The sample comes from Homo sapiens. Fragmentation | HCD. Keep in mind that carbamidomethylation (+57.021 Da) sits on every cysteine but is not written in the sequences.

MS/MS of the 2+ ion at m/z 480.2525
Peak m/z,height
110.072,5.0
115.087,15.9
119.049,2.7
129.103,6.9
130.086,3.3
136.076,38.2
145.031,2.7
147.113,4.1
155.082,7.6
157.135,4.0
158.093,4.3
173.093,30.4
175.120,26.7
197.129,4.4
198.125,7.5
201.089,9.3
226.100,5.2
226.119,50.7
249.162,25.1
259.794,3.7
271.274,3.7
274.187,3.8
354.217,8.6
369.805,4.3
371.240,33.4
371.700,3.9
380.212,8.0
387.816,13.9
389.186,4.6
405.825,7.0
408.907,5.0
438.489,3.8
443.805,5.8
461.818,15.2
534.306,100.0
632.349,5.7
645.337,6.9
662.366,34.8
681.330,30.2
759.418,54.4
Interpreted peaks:
y4 534.306
y6 759.418
internal-PQ 226.119
imm. Y 136.076
y5 662.366
y3 371.240
a2 173.093
y1 175.120
b2 201.089
y3-NH3 354.217
y6++ 380.212
internal-PQ-CO 198.125
y5-NH3 645.337
internal-PQY 389.186
internal-PV 197.129
y1-NH3 158.093
y6-NH3++ 371.700
y2 274.187
Best candidate: AEPQYPVR, probability 0.99
PTMs: none
Elemental formula: C43H66N12O13
Explained intensity: 70%
Protein's organism: Homo sapiens
Precursor neutral mass: 958.490 Da